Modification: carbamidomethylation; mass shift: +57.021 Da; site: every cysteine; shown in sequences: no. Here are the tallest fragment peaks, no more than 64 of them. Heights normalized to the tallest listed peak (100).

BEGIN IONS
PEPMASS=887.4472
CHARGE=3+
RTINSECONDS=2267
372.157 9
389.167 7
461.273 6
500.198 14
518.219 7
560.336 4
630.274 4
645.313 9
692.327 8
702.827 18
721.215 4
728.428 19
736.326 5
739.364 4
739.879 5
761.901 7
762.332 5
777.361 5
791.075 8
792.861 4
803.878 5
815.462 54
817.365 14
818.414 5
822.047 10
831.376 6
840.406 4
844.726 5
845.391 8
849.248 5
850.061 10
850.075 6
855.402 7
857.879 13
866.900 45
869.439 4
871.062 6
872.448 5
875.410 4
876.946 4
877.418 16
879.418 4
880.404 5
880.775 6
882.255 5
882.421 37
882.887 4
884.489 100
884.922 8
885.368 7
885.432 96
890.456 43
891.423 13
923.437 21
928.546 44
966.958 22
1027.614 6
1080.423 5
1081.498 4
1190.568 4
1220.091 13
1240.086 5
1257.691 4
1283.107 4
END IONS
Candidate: SSDVEKDKSEAIDNDVISPAVGSGIK (highly likely)
Modifications: none; Calculated monoisotopic mass: 2659.3188 Da; Backbone bonds with an ion: 9 of 25; Observed mass: 2659.320 Da
Assigned peaks: 372.16 is b7-H2O^2, 389.17 is b4, 461.27 is y5, 500.20 is b5-H2O, 560.34 is y6, 645.31 is b12^2, 702.83 is b13^2, 728.43 is y8, 815.46 is y9, 817.37 is b15^2, 857.88 is b16-H2O^2, 866.90 is b16^2, 923.44 is b17^2, 928.55 is y10, 966.96 is b18^2, 1027.61 is y11

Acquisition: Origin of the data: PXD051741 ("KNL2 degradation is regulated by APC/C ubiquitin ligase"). The analysed material came from Arabidopsis thaliana. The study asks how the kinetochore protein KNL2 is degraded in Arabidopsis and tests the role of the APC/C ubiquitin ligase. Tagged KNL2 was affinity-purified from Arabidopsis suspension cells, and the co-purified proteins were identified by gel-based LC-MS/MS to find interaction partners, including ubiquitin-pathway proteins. Sample details: extract: IgG bead affinity purification, in-gel tryptic digest. The digestion used trypsin. Data acquired on maXis.